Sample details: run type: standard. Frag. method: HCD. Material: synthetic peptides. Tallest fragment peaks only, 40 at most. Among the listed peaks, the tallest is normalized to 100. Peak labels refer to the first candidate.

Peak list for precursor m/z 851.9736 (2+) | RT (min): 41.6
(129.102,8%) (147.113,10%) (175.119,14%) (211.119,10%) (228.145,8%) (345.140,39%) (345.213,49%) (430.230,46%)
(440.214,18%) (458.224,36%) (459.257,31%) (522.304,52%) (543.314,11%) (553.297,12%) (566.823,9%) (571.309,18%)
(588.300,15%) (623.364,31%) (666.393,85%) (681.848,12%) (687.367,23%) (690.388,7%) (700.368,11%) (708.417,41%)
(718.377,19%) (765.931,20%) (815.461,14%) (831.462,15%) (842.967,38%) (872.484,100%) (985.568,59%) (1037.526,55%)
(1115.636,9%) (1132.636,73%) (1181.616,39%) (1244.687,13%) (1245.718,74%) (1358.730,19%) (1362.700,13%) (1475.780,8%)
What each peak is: 872.484 is y8; 1245.718 is y11; 1132.636 is y10; 985.568 is y9; 345.213 is y3; 430.230 is a5; 708.417 is y13^2; 345.140 is b4; 842.967 is precursor-18^2; 458.224 is b5; 459.257 is y4; 623.364 is y11^2; 687.367 is y6; 765.931 is y14^2; 1358.730 is b13; 718.377 is b7; 571.309 is b6; 440.214 is b5-18; 831.462 is b8; 588.300 is y5; 815.461 is y7; 1244.687 is b12; 553.297 is b6-18; 700.368 is b7-18; 543.314 is a6; 147.113 is y1; 1115.636 is b11; 566.823 is y10^2; 129.102 is y1-18
Top hit: ATDGILFLGKVENPTK
Chance of being right: 99%
Mods: none
Formula: C77H127N19O24
Error: +1.5 ppm
Bond coverage: 13 of 15
Measured neutral mass: 1701.933 Da
Order not shown by the fragments: A1-T2, P14-T15